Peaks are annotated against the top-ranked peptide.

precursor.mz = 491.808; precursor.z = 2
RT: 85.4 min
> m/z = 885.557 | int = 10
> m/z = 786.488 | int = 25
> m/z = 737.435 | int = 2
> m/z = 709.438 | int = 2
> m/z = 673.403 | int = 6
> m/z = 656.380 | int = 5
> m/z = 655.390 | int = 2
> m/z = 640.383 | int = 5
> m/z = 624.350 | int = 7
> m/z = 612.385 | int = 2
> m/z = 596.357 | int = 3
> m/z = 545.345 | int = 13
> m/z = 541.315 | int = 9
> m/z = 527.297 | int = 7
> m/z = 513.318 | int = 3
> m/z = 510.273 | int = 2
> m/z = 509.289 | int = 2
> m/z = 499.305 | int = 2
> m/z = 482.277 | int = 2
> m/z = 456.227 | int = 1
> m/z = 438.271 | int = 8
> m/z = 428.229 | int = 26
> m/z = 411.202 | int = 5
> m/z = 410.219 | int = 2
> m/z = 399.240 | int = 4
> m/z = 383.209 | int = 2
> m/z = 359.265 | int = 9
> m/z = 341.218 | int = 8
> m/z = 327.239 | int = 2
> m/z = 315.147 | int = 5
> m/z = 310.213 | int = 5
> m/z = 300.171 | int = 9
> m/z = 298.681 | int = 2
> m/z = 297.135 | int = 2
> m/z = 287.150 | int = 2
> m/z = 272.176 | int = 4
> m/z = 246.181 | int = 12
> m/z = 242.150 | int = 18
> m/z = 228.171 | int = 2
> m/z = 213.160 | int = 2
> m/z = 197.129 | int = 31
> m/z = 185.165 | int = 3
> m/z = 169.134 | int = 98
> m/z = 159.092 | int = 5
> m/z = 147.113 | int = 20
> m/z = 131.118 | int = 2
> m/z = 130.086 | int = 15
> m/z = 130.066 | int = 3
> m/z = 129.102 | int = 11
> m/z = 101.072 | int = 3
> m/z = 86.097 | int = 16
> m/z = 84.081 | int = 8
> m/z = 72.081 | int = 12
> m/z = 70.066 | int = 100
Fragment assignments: 147.113 [y1+ +K], 246.181 [y2+ +V], 359.265 [y3+ +L], 545.345 [y4+ +W], 673.403 [y5+ +Q], 786.488 [y6+ +L], 885.557 [y7+ +V], 197.129 [b2+ +PV], 310.213 [b3+ +L], 438.271 [b4+ +Q], 624.350 [b5+ +W], 737.435 [b6+ +L], 129.102 [y1-H2O+], 130.086 [y1-NH3+], 228.171 [y2-H2O+], 656.380 [y5-NH3+], 169.134 [a2+], 596.357 [a5+], 709.438 [a6+], 185.165 [int VL-CO], 213.160 [int VL], 242.150 [int LQ], 272.176 [int WL-CO], 287.150 [int QW-CO], 300.171 [int WL], 315.147 [int QW], 341.218 [int VLQ], 399.240 [int WLV], 428.229 [int LQW], 527.297 [int VLQW], 541.315 [int LQWL], 70.066 [imm. P], 72.081 [imm. V], 84.081 [imm. K-NH3], 86.097 [imm. L/I], 101.072 [imm. Q], 159.092 [imm. W]
Assignment: PVLQWLVK
Match confidence: 99%
PTMs: none
Chemical formula: C49H79N11O10
Backbone bonds with an ion: 7 of 7
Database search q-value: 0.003
Source protein: Alpha-macroglobulin receptor-binding domain-containing protein (DPMN_108714, A0A9D4K9B6)
Species: Dreissena polymorpha
Precursor neutral mass: 981.601 Da
Order taken from the database: none

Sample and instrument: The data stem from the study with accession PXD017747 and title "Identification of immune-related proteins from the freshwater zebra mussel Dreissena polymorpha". Origin (species): Dreissena polymorpha. Digested with trypsin. Spectrometer: Q Exactive HF.